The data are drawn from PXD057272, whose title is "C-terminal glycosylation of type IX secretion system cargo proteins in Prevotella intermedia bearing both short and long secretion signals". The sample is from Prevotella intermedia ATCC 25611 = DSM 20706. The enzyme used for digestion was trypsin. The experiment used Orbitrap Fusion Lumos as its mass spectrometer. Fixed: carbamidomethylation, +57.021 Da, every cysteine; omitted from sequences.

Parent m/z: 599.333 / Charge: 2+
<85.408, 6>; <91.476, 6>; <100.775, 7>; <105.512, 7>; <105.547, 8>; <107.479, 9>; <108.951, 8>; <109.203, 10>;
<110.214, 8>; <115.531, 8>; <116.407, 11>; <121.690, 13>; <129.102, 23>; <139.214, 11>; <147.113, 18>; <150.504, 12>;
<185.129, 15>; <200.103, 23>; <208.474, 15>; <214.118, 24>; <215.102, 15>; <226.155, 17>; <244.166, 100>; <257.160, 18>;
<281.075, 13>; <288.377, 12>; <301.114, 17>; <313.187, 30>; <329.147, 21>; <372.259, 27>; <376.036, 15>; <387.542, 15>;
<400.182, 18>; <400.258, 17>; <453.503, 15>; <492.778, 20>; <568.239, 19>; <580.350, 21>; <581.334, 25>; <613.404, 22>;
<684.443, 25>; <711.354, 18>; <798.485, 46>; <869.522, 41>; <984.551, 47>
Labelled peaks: 147.113: y1, 244.166: y2, 372.259: y3, 613.404: y5, 684.443: y6, 798.485: y7, 869.522: y8, 984.551: y9, 492.778: y9(2+), 214.118: b3, 329.147: b4, 400.182: b5, 129.102: y1-18, 226.155: y2-18, 568.239: b7-17, 185.129: int. AL, 215.102: int. VD, 257.160: int. QK, 301.114: int. DAN, 313.187: int. ALQ
Potential peptides:
1. GGVDANALQKPK 0.99
Chemical formula: C51H88N16O17; Theoretical neutral mass: 1196.6513 Da; Bonds covered: 8 of 11; Source protein: Transcription termination factor Rho (rho, A0A2D3LNI0); Position in protein: 548-559; Specificity: one end was not made by the enzyme; Stretches of unproven order: G1-V3, L8-Q9